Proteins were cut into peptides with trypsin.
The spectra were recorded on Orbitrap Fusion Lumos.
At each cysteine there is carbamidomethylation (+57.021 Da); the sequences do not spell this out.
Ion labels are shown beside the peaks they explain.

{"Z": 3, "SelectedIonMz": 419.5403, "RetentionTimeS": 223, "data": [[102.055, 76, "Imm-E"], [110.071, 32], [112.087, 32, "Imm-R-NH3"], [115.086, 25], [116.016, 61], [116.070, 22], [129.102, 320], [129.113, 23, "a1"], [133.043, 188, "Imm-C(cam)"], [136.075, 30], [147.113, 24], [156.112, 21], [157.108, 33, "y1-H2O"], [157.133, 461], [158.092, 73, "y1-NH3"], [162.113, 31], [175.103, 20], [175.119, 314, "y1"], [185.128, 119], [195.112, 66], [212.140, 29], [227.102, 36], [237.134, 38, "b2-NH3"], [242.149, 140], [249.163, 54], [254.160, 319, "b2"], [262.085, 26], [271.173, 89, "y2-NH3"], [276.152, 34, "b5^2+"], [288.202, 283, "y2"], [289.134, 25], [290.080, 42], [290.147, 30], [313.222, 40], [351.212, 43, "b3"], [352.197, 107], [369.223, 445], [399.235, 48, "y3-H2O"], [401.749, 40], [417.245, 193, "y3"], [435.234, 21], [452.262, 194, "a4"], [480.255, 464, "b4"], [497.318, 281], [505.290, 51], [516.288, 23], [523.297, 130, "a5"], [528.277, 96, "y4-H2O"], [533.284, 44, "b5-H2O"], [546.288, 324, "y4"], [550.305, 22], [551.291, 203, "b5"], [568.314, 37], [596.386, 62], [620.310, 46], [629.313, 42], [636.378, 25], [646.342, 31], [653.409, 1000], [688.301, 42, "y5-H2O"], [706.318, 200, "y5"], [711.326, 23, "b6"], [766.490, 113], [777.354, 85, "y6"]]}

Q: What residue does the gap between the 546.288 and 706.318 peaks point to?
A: Delta = 160.030; match: cysteine (C) with carbamidomethylation (residue mass 160.031).

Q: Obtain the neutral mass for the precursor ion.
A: Multiplying (m/z − 1.00728) by 3 gives a neutral mass of 1255.599 Da.

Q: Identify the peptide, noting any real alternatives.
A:
1. RPPEACEELR (0.99)

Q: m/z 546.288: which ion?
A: The annotation at m/z 546.288 is y4, which stands for the last 4 residues (EELR), charge 1+.

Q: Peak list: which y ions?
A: y1, y2, y3, y4, y5 and y6.

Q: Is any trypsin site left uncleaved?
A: It has none.

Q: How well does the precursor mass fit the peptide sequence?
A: Against the calculated m/z of 419.5399, the error is +0.9 ppm.